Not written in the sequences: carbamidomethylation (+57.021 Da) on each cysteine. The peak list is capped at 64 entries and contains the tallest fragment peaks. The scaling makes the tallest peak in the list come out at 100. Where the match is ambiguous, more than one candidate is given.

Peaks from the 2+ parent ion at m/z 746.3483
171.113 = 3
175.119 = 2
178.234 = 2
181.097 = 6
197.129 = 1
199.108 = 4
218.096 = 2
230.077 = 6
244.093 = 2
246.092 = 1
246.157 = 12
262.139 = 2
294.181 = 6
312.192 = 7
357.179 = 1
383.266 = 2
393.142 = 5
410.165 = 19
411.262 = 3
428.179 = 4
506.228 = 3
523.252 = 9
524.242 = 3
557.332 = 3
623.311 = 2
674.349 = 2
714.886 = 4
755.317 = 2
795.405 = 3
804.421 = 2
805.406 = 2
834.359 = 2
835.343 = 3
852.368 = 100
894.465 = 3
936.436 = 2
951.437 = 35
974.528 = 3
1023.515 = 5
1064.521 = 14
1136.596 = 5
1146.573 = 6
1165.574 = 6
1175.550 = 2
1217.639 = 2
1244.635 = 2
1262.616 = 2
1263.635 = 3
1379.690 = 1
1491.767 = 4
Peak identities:
ion	m/z
PT-CO internal	171.113
y_1	175.119
PT-H2O internal	181.097
VP internal	197.129
PT internal	199.108
b_2	230.077
y_2	246.157
PTL-H2O internal	294.181
PTL internal	312.192
b_4-H2O	410.165
PTLV internal	411.262
b_4	428.179
b_5-H2O	523.252
b_6-NH3	623.311
y_6	755.317
y_7-H2O	834.359
y_7-NH3	835.343
y_7	852.368
y_8	951.437
y_9	1064.521
y_10	1165.574
y_11	1262.616
Possible peptides: {"DNPTLVPSCFDAR": 0.99}
Formula: C63H98N18O22S
Calculated monoisotopic mass: 1490.6824 Da
Precursor error: -0.2 ppm
Share of listed intensity explained: 76%
Bonds covered: 8 of 12
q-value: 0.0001

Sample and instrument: Species in the dataset: Spodoptera frugiperda and Trichoplusia ni. The sample: strain: High Five; material: cells; extract: tryptic peptides, high pH reversed-phase prefractionated; method: MaxQuant Andromeda peak list, HCD FTMS. The enzyme used for digestion was trypsin. Note that fragments of known charge are reported as if singly charged.